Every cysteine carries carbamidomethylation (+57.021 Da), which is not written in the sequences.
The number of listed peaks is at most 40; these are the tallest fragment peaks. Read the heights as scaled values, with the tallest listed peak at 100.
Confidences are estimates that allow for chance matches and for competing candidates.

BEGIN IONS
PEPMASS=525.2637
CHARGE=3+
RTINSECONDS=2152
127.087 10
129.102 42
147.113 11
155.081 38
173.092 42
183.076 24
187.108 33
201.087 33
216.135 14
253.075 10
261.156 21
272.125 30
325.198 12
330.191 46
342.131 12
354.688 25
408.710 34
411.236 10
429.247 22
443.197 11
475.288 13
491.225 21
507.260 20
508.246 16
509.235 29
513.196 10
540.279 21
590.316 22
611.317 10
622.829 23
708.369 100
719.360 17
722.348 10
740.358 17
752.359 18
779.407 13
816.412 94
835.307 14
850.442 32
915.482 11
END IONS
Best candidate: EAEGGSKVPEDTLNK
ID confidence: confident
Could also be: -
Monoisotopic mass: 1572.7631 Da | Error: +3.9 ppm | Share of listed intensity explained: 43% | Backbone bonds with an ion: 9 of 14 | Protein match: Chaperone protein DnaK (dnaK, P9WMJ9) | Organism: Mycobacterium tuberculosis
Explained peaks: y1-H2O at 129.102, y1 at 147.113, a2 at 173.092, b2-H2O at 183.076, b2 at 201.087, y2 at 261.156, PED internal at 342.131, y7²⁺ at 408.710, y4 at 475.288, b6-H2O at 513.196, y5 at 590.316, y12²⁺ at 622.829, y6 at 719.360, b8-H2O at 740.358, y7 at 816.412, y8 at 915.482
Likely co-fragmented peptide: AEAAPYVSSR, charge 2, m/z 525.76; its peaks: b3 at 272.125, y5 at 611.317, y6 at 708.369, y7 at 779.407, y8 at 850.442

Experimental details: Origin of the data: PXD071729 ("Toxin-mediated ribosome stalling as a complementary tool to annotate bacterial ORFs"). The specimen is from Mycobacterium tuberculosis H37Rv. Proteins were digested with trypsin. These spectra were measured on Orbitrap Eclipse.